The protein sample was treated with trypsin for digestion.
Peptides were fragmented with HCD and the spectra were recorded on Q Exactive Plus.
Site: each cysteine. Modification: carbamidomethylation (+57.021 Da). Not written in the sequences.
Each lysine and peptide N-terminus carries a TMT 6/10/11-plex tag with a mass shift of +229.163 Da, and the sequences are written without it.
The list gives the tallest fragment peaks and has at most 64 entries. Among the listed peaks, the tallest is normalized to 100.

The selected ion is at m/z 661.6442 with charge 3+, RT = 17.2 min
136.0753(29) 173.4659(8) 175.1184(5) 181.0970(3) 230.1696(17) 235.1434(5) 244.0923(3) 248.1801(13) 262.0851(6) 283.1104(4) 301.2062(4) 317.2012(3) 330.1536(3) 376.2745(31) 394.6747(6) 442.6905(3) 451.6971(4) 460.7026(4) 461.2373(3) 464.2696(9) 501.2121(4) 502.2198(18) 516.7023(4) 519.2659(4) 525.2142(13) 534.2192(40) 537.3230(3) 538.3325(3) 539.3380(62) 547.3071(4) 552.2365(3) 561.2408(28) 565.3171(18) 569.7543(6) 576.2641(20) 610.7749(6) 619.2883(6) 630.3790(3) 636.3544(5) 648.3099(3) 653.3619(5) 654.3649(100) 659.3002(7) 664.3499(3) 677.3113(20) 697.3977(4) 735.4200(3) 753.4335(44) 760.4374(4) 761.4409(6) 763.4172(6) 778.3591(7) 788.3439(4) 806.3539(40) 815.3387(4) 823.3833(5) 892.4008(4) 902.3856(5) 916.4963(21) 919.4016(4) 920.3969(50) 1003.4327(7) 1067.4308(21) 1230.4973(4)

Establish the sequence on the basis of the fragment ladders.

Taking the precursor at m/z 661.6442 with its charge of 3+, we get a neutral mass of 1981.911 Da.

Starting from water plus a proton (19.018), the y series reads from the C-terminus:
y1 376.2745: +357.2567 = K(+229.16)
y2 539.3380: +163.0635 = Y
y3 654.3649: +115.0269 = D
y4 753.4335: +99.0686 = V
y5 916.4963: +163.0628 = Y
Beyond the last y ion, up to the whole peptide (MH+): 1066.42 = a gap (residues unknown)

Stepping through the b ions from the N-terminus, beginning from a proton (1.007):
b1 301.2062: +300.1989 = A with the terminal +229.16
b2 461.2373: +160.0311 = C(+57.02)
b3 576.2641: +115.0268 = D
b4 677.3113: +101.0472 = T
b5 806.3539: +129.0426 = E
b6 920.3969: +114.0430 = N
b7 1067.4308: +147.0339 = M(+15.99)
b8 1230.4973: +163.0665 = Y

For the matched peptide, ACDTENM(ox)YVDYK, the calculated mass is 1981.917 Da.

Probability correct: 99%
Annotation: 136.0753 is imm Y, 230.1696 is whole tag, 244.0923 is int EN, 262.0851 is int NM(ox), 301.2062 is b1, 376.2745 is y1, 461.2373 is b2, 539.3380 is y2, 576.2641 is b3, 636.3544 is y3-H2O, 654.3649 is y3, 659.3002 is b4-H2O, 677.3113 is b4, 735.4200 is y4-H2O, 753.4335 is y4, 778.3591 is a5, 788.3439 is b5-H2O, 806.3539 is b5, 892.4008 is a6, 902.3856 is b6-H2O, 916.4963 is y5, 920.3969 is b6, 1003.4327 is b7-CH4SO, 1067.4308 is b7, 1230.4973 is b8